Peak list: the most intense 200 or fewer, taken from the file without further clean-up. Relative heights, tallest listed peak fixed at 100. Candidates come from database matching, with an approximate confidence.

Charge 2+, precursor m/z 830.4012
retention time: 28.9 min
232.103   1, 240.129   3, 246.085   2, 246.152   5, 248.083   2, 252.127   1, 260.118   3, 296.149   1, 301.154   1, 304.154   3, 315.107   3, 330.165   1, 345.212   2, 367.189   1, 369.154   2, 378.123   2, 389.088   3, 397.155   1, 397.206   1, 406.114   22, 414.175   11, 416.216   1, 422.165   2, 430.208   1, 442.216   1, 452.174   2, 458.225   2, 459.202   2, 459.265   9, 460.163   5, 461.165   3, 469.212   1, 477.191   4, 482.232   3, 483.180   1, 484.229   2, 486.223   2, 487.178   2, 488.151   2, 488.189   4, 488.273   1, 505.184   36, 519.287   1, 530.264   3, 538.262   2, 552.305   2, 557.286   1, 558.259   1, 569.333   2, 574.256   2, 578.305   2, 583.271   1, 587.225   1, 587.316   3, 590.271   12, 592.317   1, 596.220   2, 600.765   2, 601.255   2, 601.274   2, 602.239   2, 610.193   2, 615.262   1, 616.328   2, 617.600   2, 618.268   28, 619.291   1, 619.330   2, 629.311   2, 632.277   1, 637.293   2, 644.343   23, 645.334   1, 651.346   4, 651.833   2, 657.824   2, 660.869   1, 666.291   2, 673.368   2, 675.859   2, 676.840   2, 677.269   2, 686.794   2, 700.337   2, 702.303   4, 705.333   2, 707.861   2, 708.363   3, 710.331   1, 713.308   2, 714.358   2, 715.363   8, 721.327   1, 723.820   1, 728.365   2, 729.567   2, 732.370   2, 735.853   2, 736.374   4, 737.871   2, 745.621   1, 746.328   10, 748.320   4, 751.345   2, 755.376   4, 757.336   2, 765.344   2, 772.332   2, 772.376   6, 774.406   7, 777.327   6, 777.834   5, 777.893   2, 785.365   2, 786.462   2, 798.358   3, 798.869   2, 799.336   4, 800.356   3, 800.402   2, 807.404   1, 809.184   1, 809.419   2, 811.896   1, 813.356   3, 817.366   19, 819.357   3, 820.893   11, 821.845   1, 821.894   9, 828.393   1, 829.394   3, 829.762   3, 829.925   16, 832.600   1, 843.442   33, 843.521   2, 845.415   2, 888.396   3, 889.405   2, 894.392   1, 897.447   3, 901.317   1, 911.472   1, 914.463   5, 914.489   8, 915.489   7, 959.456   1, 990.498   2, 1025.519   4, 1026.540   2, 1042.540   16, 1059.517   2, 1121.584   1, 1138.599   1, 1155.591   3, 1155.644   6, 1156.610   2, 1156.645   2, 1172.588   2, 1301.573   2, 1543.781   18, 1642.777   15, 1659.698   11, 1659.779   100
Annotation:
y_2	246.152
y_4	459.265
y_5	587.316
y_6	644.343
y_8	843.442
y_9	914.489
y_10	1042.540
y_11	1155.644
y_11 2+	578.305
y_13 2+	707.861
y_14 2+	736.374
b_2	246.085
b_3	406.114
b_4	505.184
b_5	618.268
b_6	746.328
b_7	817.366
b_8	888.396
y_7-NH3	755.376
y_9-NH3	897.447
y_10-NH3	1025.519
y_11-NH3	1138.599
y_12-NH3 2+	619.330
b_4-H2O	487.178
b_7-NH3	800.356
a_3	378.123
a_4	477.191
int GC[Carbamidomethyl]VI	430.208
y_13 2+ isotope	708.363
b_8 isotope	889.405
y_9 isotope	915.489
y_11 isotope	1156.645
Proposed sequence: [Carbamidomethyl]-MGC[Carbamidomethyl]VIQAAQGQNVAR
Reliability: fairly confident, 85%
Other contenders: anything else (doubtful, 15%)
Modifications: carbamidomethylation on the N-terminus and carbamidomethylation on C3
Theoretical neutral mass: 1658.7981 Da
Mass error: -6.2 ppm
Explained intensity: 37%
Bonds covered: 12 of 14
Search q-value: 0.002
Measured neutral mass: 1658.788 Da
Order taken from the database: N12-V13, A14-R15

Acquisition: Digestion was done with trypsin.